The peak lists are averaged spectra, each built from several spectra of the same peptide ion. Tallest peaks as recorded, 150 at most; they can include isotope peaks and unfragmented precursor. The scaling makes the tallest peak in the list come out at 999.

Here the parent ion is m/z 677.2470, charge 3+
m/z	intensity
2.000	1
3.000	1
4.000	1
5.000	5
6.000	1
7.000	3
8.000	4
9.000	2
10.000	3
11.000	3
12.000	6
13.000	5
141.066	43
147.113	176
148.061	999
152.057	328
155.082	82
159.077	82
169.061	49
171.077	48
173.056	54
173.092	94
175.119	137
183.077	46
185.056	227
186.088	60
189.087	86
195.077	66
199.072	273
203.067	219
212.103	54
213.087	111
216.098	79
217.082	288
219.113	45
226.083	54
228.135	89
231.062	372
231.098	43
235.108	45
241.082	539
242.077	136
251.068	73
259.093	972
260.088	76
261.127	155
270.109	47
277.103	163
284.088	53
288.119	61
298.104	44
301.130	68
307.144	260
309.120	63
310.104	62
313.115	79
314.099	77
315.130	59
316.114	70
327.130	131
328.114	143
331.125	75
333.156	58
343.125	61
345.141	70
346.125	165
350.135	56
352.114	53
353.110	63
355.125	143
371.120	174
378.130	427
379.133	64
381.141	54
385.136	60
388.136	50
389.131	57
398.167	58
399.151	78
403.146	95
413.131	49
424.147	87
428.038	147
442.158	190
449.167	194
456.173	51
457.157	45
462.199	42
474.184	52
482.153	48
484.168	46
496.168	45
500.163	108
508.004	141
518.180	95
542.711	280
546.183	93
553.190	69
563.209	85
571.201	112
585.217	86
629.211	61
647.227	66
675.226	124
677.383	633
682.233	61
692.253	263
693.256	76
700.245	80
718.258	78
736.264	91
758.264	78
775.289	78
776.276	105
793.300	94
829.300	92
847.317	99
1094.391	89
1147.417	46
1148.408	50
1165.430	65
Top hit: DDFANETADDAEAGDSEEE (almost certain)
PTMs: none
Elemental formula: C79H112N20O43
Calculated mass: 2028.7192 Da
Share of listed intensity explained: 45%
Bond coverage: 11 of 18
Protein: Small ribosomal subunit protein bS6 (rpsF, P02358)
Residues: 114-132
Order not shown by the fragments: A8-D10, A13-E17
Fragment ions:
148.061 → y1
203.067 → a2
231.062 → b2
242.077 → internal-GDS-H2O
259.093 → y2-H2O
260.088 → internal-GDS
270.109 → internal-TAD-H2O
277.103 → y2
288.119 → internal-TAD
298.104 → internal-DAE-H2O
315.130 → internal-ANE
316.114 → internal-DAE
327.130 → internal-NET-H2O
328.114 → internal-SEE-H2O
331.125 → internal-AGDS
333.156 → internal-FAN
345.141 → internal-NET
346.125 → internal-SEE
350.135 → a3
378.130 → b3
379.133 → b3 isotope
388.136 → y3-H2O
389.131 → internal-GDSE
403.146 → internal-TADD
449.167 → b4
462.199 → internal-FANE
546.183 → b5-NH3
563.209 → b5
675.226 → b6-NH3
692.253 → b6
693.256 → b6 isotope
718.258 → y7-H2O
736.264 → y7
775.289 → b7-H2O
776.276 → b7-NH3
793.300 → b7
847.317 → b8-NH3
1094.391 → b10
1147.417 → b11-H2O
1148.408 → b11-NH3
1165.430 → b11

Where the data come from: The material is from Escherichia coli. The technique used to fragment the peptides was HCD.